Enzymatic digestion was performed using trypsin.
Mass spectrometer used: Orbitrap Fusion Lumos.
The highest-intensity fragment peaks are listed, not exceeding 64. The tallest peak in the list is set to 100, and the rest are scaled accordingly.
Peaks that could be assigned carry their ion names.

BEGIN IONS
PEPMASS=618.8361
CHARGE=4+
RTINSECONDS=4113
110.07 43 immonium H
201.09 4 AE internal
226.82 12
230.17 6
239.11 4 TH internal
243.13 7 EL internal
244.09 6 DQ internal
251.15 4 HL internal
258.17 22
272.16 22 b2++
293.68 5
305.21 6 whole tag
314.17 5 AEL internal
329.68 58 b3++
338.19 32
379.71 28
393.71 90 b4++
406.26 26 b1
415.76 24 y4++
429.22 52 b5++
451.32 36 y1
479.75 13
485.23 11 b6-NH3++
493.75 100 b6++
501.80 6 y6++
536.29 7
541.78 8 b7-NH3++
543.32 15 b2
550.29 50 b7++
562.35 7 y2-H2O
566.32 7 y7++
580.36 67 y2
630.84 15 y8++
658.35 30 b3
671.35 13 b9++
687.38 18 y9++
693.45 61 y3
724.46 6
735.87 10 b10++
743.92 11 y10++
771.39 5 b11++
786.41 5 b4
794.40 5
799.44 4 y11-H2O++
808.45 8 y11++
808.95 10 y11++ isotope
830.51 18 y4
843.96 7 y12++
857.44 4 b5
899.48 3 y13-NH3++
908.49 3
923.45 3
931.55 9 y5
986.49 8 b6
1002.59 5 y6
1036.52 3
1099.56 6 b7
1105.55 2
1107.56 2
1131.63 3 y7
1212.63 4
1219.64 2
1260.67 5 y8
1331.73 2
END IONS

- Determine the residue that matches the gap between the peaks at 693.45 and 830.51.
  The step is 137.06; histidine (H) has residue mass 137.06 and matches it.

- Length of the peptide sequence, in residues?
  Number of residues: 16.

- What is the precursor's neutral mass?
  Evaluating 4 × (m/z − 1.00728) gives 2471.315 Da.

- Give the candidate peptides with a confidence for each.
  [TMTpro]-THDQAELIEEATHLEK[TMTpro]
Assignment confidence: very high, 99%

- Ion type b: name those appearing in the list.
  b1, b2, b3, b4, b5, b6, b7, b9, b10 and b11.

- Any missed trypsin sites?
  No.

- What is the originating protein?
  Magnesium transporter MgtE (mgtE, Q6MK67), residues 54 to 69.